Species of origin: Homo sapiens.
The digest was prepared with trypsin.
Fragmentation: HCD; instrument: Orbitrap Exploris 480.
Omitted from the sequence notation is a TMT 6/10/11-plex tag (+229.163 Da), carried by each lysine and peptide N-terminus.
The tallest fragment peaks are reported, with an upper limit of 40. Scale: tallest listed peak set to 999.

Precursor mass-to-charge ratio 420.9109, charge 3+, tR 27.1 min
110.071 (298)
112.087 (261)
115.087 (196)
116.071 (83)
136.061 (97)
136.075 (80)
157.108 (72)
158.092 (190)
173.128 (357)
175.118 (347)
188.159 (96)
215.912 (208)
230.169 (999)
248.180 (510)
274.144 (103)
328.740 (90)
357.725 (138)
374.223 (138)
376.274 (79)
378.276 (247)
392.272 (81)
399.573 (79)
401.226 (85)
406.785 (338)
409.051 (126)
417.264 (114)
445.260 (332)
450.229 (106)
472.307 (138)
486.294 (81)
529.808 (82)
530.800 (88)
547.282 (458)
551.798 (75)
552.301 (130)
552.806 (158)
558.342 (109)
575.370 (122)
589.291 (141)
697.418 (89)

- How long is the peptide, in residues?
  It has 10 residues.

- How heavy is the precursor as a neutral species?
  Multiplying (m/z − 1.00728) by 3 gives a neutral mass of 1259.711 Da.

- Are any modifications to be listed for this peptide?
  Nope.

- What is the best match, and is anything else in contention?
  - GSALRPSTSR: 99%

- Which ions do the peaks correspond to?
  R-17 immonium 112.087; y1-18 157.108; y1-17 158.092; y1 175.118; cleaved tag 230.169; y5^2 274.144; b5^2 357.725; b2 374.223; a3 417.264; b3 445.260; y4 450.229; y5 547.282; b4 558.342; b5-17 697.418

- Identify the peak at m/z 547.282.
  The peak at m/z 547.282 is y5: the last 5 residues (PSTSR), charge 1+.

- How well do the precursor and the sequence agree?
  The calculated value is m/z 420.9122, and the resulting error is -3.2 ppm.